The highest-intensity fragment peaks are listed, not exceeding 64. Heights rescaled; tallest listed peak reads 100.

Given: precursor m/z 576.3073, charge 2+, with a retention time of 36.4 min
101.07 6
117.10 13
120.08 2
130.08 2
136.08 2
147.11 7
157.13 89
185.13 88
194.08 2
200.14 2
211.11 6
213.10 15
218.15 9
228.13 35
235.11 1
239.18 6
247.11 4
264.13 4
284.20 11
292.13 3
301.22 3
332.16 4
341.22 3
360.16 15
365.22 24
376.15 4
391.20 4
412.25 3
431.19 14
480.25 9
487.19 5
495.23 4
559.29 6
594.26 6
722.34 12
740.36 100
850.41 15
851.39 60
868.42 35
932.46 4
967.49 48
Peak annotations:
147.11,y1 +K
218.15,y2 +A
365.22,y3 +F
480.25,y4 +D
740.36,y6 +YP
868.42,y7 +Q
967.49,y8 +V
185.13,b2 +AL
284.20,b3 +V
412.25,b4 +Q
200.14,y2-18
559.29,y5-18
850.41,y7-18
851.39,y7-17
157.13,a2
228.13,int. VQ
264.13,int. QY-28
292.13,int. QY
341.22,int. LVQ
360.16,int. PDF
376.15,int. YPD
391.20,int. VQY
431.19,int. PDFA
101.07,imm Q
120.08,imm F
136.08,imm Y
Top candidate: ALVQYPDFAK 99%
Modified residues: none | Error: -1.9 ppm | Bond coverage: 7 of 9 | Precursor neutral mass: 1150.600 Da | Stretches of unproven order: A1-L2, Y5-P6

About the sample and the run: The proteins had been digested by trypsin.